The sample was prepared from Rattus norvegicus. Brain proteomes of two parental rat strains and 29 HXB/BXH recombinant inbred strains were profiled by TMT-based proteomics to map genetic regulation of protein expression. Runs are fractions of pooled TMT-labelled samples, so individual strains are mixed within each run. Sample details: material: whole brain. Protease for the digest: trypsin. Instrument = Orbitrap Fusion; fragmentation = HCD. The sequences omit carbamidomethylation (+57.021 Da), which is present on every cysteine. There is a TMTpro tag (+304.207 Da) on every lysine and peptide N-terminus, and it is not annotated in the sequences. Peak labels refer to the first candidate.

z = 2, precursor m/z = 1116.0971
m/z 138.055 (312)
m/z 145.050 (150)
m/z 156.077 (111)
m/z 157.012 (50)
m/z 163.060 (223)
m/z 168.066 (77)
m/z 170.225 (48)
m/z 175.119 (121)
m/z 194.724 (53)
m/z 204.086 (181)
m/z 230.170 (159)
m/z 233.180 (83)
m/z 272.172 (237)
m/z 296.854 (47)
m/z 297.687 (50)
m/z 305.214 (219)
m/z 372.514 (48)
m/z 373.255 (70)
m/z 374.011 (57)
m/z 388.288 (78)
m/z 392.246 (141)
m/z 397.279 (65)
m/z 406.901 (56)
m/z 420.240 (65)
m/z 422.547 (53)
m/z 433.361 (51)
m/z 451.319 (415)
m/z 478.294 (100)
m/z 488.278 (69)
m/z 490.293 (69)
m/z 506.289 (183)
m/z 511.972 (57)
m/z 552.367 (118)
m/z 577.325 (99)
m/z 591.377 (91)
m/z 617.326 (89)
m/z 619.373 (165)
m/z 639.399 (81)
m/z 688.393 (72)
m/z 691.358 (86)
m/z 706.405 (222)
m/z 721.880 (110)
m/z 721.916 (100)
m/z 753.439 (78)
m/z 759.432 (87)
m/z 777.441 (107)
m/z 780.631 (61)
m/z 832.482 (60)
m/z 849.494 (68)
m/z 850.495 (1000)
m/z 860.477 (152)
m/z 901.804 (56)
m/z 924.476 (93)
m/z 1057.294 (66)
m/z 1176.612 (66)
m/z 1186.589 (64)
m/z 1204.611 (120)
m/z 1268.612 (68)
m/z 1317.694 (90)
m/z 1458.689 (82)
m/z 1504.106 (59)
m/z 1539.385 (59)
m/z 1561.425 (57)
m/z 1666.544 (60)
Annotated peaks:
m/z 451.319: y1+
m/z 552.367: y2+
m/z 639.399: y3+
m/z 753.439: y5+
m/z 850.495: y6+
m/z 392.246: b1+
m/z 506.289: b2+
m/z 619.373: b3+
m/z 706.405: b4+
m/z 777.441: b5+
m/z 924.476: b6+
m/z 1268.612: b10+
m/z 832.482: y6-H2O+
m/z 488.278: b2-H2O+
m/z 688.393: b4-H2O+
m/z 759.432: b5-H2O+
m/z 860.477: b6-CH4SO+
m/z 1204.611: b10-CH4SO+
m/z 1317.694: b11-CH4SO+
m/z 478.294: a2+
m/z 591.377: a3+
m/z 305.214: whole tag
Assignment: SNLSAM(ox)AGSEIPGGSTK (confidence 99%)
Intensity explained: 50%
Neutral mass: 2230.180 Da
Order not shown by the fragments: A7-E10